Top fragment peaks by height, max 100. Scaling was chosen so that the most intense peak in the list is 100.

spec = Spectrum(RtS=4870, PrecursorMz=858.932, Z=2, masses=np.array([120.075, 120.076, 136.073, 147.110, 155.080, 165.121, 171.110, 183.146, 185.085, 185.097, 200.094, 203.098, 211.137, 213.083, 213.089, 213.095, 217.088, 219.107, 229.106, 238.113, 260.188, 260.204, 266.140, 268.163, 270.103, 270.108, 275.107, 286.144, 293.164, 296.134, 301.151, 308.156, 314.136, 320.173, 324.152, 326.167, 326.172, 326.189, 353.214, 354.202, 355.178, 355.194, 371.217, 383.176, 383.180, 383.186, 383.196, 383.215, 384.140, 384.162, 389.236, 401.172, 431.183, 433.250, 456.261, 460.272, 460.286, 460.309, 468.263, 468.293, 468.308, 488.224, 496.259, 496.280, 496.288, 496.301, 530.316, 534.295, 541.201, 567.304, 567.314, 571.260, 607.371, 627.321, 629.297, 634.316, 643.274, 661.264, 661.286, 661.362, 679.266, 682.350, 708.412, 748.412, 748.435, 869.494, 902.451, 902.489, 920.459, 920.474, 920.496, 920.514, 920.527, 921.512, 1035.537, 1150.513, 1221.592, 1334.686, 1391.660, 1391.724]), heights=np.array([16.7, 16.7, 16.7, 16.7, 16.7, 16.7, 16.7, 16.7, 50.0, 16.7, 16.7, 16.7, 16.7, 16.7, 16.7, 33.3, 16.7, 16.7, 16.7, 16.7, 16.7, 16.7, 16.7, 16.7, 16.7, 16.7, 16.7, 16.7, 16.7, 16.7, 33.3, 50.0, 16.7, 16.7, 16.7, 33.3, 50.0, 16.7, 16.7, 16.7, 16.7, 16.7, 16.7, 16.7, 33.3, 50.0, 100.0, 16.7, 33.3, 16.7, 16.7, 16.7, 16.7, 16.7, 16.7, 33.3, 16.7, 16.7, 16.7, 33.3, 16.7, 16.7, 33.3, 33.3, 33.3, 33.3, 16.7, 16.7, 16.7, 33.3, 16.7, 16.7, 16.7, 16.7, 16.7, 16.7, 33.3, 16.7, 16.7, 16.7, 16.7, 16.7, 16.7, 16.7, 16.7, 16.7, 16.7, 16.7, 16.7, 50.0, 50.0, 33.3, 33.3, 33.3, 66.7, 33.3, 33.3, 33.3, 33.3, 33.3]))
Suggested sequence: DPLGLADDPDTFAELK, very high
Mods: none; Calculated mass: 1715.8254 Da; Bond coverage: 9 of 15; Specificity: one end was not made by the enzyme
Peak identities:
  389.236 y3
  460.272 y4
  920.474 y8
  1150.513 y10
  1391.660 y13
  213.089 b2
  326.172 b3
  383.196 b4
  496.280 b5
  567.314 b6
  682.350 b7
  902.451 y8-H2O
  308.156 b3-H2O

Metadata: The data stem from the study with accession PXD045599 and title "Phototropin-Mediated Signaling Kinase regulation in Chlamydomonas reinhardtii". Organism: Chlamydomonas reinhardtii. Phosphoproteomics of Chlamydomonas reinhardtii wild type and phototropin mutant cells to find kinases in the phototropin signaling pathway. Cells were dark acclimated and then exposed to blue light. The protease here was trypsin. The spectra were recorded on TripleTOF 5600.